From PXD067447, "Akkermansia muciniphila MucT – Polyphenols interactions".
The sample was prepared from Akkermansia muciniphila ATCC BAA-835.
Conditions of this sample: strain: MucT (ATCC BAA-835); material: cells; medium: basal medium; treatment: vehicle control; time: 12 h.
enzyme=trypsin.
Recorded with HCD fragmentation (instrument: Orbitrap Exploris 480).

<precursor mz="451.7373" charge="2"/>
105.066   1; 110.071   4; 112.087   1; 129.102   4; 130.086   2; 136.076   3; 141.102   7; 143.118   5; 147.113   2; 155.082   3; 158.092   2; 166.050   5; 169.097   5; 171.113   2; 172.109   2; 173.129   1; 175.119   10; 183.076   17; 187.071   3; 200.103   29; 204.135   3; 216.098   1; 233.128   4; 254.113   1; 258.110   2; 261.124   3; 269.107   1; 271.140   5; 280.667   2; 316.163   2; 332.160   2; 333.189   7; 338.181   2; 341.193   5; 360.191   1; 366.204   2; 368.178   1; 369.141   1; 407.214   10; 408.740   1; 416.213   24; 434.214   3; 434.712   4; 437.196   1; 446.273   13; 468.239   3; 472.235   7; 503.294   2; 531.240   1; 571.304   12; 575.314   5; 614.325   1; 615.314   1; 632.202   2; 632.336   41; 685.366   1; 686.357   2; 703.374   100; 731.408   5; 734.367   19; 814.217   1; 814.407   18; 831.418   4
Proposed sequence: AQAGELSAR (99%)
Chemical formula: C36H63N13O14 | Calculated monoisotopic mass: 901.4617 Da | Precursor error: -1.9 ppm | Explained intensity: 62% | Cleavages seen: 6 of 8 | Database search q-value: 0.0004 | From protein: uroporphyrinogen-III C-methyltransferase (Amuc_0896, B2UQJ4) | Location: 264-272 | Neutral mass: 901.460 Da
Peak assignments: Imm-R-NH3 = 112.087; y1-NH3 = 158.092; a2 = 172.109; y1 = 175.119; b2-NH3 = 183.076; int. GE = 187.071; b2 = 200.103; b3-NH3 = 254.113; int. AGE = 258.110; b3 = 271.140; y3-NH3 = 316.163; y3 = 333.189; y8-H2O++ = 407.214; y4 = 446.273; y5 = 575.314; y6-H2O = 614.325; y6-NH3 = 615.314; y6 = 632.336; y7-H2O = 685.366; y7 = 703.374; y8-NH3 = 814.407
Likely also present: APYVMHGK/2 at m/z 451.73, with y1 = 147.113; b2 = 169.097; y2 = 204.135; b3 = 332.160; y3 = 341.193; y4 = 472.235; y5 = 571.304; y6 = 734.367; y7 = 831.418